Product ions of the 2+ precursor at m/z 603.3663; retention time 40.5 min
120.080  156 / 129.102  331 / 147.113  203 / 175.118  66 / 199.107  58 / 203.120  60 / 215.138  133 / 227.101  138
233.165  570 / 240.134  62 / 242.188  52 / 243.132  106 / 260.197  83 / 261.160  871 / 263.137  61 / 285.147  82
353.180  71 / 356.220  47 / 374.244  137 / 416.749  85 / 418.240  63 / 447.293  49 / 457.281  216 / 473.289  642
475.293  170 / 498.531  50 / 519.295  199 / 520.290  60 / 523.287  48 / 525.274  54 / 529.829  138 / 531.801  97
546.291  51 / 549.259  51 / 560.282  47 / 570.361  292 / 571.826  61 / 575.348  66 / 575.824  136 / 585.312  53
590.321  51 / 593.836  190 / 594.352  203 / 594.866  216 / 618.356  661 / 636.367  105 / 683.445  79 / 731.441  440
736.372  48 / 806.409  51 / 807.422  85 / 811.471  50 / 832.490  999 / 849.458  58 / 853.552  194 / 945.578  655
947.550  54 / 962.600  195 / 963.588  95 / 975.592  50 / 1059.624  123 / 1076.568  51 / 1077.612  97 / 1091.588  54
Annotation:
y7+ 832.49
b2+ 261.16
y5+ 618.36
y8+ 945.58
y8++ 473.29
a2+ 233.17
y6+ 731.44
y1-H2O+ 129.10
b5-H2O+ 570.36
b4-H2O+ 457.28
y1+ 147.11
y4+ 519.30
b4+ 475.29
imm F 120.08
y9++ 529.83
b3+ 374.24
int IT 215.14
b9+ 1059.62
y7++ 416.75
y3+ 418.24
a4+ 447.29
Sequences that fit: {"FLITIVTRDK": "confident"}
Theoretical neutral mass: 1204.7180 Da
Precursor error: +0.1 ppm
Share of listed intensity explained: 67%
Order not fixed by the main ion series: R8-D9

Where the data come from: Fragmentation mode: HCD. No biological sample was used; the peptides were synthesised.